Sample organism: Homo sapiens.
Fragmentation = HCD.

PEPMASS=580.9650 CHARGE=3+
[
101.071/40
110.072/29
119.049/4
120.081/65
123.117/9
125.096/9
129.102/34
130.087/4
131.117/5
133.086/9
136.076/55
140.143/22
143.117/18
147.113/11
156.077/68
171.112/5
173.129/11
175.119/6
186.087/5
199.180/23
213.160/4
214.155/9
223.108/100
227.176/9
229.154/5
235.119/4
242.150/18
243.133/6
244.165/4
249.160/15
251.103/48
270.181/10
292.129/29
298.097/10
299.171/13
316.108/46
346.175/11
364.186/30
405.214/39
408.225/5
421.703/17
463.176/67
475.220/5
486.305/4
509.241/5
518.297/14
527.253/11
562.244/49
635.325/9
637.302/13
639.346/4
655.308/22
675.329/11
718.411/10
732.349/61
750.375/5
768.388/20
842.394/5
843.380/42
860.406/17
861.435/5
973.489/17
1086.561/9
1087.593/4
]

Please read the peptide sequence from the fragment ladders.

The neutral mass of the precursor (m/z 580.9650, 3+) is 1739.873 Da.

From the C-terminus, the y series, with water plus one proton (19.018) as its origin:
y1 156.077: +137.059 = H
y2 316.108: +160.031 = C(+57.02)
y3 463.176: +147.068 = F
y4 562.244: +99.068 = V
y5 675.329: +113.085 = L/I
y6 732.349: +57.020 = G
y7 860.406: +128.057 = Q
y8 973.489: +113.083 = L/I
Remaining mass between the last y ion and MH+: 767.39 = an unassigned stretch

The b series goes from the N-terminus, and its starting value is a proton (1.007):
b2 251.103: +250.096 = a gap, perhaps S + Y
b3 364.186: +113.083 = L/I
b4 527.253: +163.067 = Y
b5 655.308: +128.055 = Q
b6 768.388: +113.080 = L/I

So far the sequence reads <gap 250.096>LYQLLQGLVFC[Carbamidomethyl]H, with masses in place of the unread parts. L stands for leucine or isoleucine, which have the same mass.

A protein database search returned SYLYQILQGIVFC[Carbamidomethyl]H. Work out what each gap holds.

- SY: calculated 250.095, observed 250.096
Whole peptide: calculated 1739.871 Da, measured 1739.873.

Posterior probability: 0.99
Peak labels: [(156.077, "y1"), (316.108, "y2"), (463.176, "y3"), (562.244, "y4"), (675.329, "y5"), (732.349, "y6"), (860.406, "y7"), (973.489, "y8"), (251.103, "b2"), (364.186, "b3"), (527.253, "b4"), (655.308, "b5"), (768.388, "b6"), (298.097, "y2-H2O"), (843.380, "y7-NH3"), (346.175, "b3-H2O"), (509.241, "b4-H2O"), (637.302, "b5-H2O"), (750.375, "b6-H2O"), (223.108, "a2"), (143.117, "internal GI-CO"), (171.112, "internal GI"), (186.087, "internal QG"), (199.180, "internal IL-CO"), (213.160, "internal IV"), (214.155, "internal QI-CO"), (227.176, "internal IL"), (242.150, "internal QI"), (270.181, "internal GIV"), (292.129, "internal YQ"), (299.171, "internal LQG"), (405.214, "internal LYQ"), (518.297, "internal LYQI"), (101.071, "Imm-Q"), (110.072, "Imm-H"), (120.081, "Imm-F"), (136.076, "Imm-Y")]